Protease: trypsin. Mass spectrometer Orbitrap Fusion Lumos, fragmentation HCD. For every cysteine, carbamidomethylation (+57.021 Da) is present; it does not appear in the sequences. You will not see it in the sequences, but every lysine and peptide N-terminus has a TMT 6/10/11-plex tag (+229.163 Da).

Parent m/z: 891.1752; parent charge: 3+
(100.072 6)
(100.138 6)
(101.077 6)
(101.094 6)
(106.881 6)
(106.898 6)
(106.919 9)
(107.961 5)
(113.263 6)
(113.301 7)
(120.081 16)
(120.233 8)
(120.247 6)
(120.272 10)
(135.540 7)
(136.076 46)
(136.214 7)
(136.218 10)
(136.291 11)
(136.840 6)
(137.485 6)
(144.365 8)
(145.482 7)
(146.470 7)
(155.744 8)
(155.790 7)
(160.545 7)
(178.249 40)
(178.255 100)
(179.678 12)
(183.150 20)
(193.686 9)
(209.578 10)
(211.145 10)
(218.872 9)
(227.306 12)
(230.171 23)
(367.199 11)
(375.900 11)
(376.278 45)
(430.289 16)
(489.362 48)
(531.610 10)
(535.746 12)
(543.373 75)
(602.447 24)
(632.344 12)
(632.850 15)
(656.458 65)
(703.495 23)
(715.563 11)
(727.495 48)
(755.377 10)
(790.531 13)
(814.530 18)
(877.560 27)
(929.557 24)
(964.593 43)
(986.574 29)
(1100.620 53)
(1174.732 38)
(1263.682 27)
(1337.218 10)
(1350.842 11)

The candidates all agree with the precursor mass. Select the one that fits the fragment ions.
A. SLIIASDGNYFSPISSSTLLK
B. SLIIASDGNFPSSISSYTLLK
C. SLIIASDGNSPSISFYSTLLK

It's A: SLIIASDGNYFSPISSSTLLK. b and y ions matched in the spectrum: 17 for A, 12 for B and 13 for C.

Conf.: high
What each peak is: 376.278 [y1+ +K], 489.362 [y2+ +L], 602.447 [y3+ +L], 703.495 [y4+ +T], 790.531 [y5+ +S], 877.560 [y6+ +S], 964.593 [y7+ +S], 1174.732 [y9+ +PI], 430.289 [b2+ +SL], 543.373 [b3+ +I], 656.458 [b4+ +I], 727.495 [b5+ +A], 814.530 [b6+ +S], 929.557 [b7+ +D], 986.574 [b8+ +G], 1100.620 [b9+ +N], 1263.682 [b10+ +Y], 183.150 [int. PI-CO], 211.145 [int. PI], 120.081 [imm F], 136.076 [imm Y], 230.171 [intact tag]